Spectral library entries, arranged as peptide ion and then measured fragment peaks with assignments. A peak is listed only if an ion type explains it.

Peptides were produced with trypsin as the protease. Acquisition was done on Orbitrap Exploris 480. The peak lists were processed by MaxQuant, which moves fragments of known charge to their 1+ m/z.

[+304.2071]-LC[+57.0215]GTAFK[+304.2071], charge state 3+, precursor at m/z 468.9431
BEGIN PEAKS
120.080 (Intensität 964) "F immonium"
141.065 (Intensität 89) "internal-GT-H2O"
145.097 (Intensität 29) "internal-TA-CO"
159.076 (Intensität 16) "internal-GT"
173.092 (Intensität 13) "internal-TA"
301.096 (Intensität 94) "internal-C[+57.0215]GT-H2O"
305.213 (Intensität 203) "tag ion"
319.106 (Intensität 11) "internal-C[+57.0215]GT"
390.303 (Intensität 145) "a1"
418.297 (Intensität 689) "b1"
451.319 (Intensität 999) "y1"
550.333 (Intensität 51) "a2"
578.328 (Intensität 277) "b2"
598.387 (Intensität 689) "y2"
607.355 (Intensität 22) "a3"
635.349 (Intensität 277) "b3"
669.423 (Intensität 140) "y3"
708.401 (Intensität 84) "a4"
718.385 (Intensität 371) "b4-H2O"
736.396 (Intensität 252) "b4"
779.438 (Intensität 39) "a5"
789.422 (Intensität 20) "b5-H2O"
807.433 (Intensität 106) "b5"
END PEAKS
Match confidence: high